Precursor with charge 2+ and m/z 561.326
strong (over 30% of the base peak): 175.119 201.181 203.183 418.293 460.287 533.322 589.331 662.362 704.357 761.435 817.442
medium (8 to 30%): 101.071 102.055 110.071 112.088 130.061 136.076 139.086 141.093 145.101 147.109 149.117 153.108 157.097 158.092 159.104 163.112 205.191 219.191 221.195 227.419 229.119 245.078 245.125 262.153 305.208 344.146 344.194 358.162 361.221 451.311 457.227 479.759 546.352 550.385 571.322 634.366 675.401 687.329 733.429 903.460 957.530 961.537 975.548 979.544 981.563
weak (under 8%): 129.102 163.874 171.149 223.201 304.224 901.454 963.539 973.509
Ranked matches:
1. [+304.2054]-IDEVVSR: 99%
Formula: C41[13C]7H84N13[15N]O16 | Matched intensity: 50% | Bonds covered: 6 of 6 | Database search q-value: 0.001 | Residues the ladder does not order: none
Peak labels: 175.119 [y1] | 262.153 [y2] | 361.221 [y3] | 460.287 [y4] | 589.331 [y5] | 704.357 [y6] | 418.293 [b1] | 533.322 [b2] | 662.362 [b3] | 761.435 [b4] | 158.092 [y1-NH3] | 245.125 [y2-NH3] | 344.194 [y3-NH3] | 571.322 [y5-H2O] | 687.329 [y6-NH3] | 634.366 [a3] | 229.119 [internal EV] | 245.078 [internal DE] | 344.146 [internal DEV] | 102.055 [imm E] | 112.088 [imm R-NH3]

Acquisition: Taxonomy: Capra hircus. Recorded for this sample: strain: Anhui white goat; material: ovary; itraq mix: prepubertal and pubertal ovaries. Cleavage enzyme: trypsin. Instrument of acquisition: Q Exactive HF.